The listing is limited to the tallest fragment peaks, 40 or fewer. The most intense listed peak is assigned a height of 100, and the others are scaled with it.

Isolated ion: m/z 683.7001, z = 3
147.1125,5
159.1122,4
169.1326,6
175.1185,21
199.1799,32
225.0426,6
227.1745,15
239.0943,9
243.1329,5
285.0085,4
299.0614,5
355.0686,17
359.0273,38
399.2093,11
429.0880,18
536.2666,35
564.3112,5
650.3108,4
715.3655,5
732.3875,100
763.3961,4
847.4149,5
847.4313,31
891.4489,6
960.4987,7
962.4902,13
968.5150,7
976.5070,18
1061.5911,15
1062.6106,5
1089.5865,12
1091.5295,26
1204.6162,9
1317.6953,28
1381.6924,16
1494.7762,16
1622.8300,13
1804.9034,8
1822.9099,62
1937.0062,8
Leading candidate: no confident match
Observed mass: 2048.078 Da

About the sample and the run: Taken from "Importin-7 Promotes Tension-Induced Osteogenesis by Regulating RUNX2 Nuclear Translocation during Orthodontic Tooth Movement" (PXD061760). Organism(s): Rattus norvegicus. Experimental condition: material: bone marrow mesenchymal stem cells (lysate); pull-down: IgG control; extract: immunoprecipitate. Protease used: trypsin. Acquisition instrument: Q Exactive. Fragment m/z values are singly charged equivalents where a charge could be assigned, and as recorded otherwise.